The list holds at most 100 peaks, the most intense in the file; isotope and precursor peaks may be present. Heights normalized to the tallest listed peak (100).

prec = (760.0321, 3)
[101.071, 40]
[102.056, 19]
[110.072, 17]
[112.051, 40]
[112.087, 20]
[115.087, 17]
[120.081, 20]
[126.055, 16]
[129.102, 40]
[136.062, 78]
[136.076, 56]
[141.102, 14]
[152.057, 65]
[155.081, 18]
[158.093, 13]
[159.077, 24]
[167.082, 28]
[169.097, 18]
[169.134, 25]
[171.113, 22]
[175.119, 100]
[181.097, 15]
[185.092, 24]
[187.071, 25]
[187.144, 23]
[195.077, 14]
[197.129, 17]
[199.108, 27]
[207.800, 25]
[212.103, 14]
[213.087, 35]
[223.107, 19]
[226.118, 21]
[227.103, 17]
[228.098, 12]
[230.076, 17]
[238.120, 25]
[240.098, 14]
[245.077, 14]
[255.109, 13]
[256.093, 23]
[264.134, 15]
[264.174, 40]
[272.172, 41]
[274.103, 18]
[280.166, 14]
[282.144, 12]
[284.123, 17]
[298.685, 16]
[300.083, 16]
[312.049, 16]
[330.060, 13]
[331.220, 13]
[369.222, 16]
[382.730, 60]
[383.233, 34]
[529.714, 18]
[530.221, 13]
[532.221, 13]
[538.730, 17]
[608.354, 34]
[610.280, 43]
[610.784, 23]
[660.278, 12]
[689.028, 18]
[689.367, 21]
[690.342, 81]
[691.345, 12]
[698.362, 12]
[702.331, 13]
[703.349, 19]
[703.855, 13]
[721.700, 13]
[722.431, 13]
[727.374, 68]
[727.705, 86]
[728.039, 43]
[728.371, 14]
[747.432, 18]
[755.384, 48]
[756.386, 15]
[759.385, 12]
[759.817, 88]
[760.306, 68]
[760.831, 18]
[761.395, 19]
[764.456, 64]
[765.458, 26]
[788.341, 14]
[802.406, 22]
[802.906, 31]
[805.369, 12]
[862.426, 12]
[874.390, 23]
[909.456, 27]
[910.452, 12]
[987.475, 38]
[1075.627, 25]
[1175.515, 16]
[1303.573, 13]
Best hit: DRMEQQSNSVQIPAS[Phospho]PVRR
Confidence: 0.99
Mass error: +2.6 ppm
Matched intensity: 30%
Cleavages seen: 10 of 18
Protein match: Uncharacterized protein (NCU04738, Q7S6G8)
Protein's organism: Neurospora crassa
Neutral mass: 2277.074 Da
Peak labels: imm Q (101.071), imm E (102.056), imm R-17 (112.087), y1-17 (158.093), y1 (175.119), b2-17 (255.109), y4^2 (264.174), y5-98^2 (298.685), y2 (331.220), y7-98^2 (382.730), y7-98^2 iso1 (383.233), b9-18^2 (529.714), b4 (532.221), b9^2 (538.730), b5 (660.278), precursor-98^3 (727.374), precursor-98^3 iso1 (727.705), precursor-98^3 iso2 (728.039), precursor-98^3 iso3 (728.371), y7-98 (764.456), y7-98 iso1 (765.458), b6 (788.341), y7 (862.426), b10 (1175.515), b11 (1303.573)

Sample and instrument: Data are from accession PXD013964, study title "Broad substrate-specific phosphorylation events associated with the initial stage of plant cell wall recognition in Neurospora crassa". The material is from Neurospora crassa. The sample: strain: FGSC 2489; genotype: wild type; medium: Vogel's salts, pre-grown on 2% sucrose; treatment: D-galacturonic acid + L-rhamnose; dose: 1 mM each; time: 2 minute; extract: IMAC phosphopeptide enrichment. For digestion, trypsin was used. Mass spectrometer used: Q Exactive.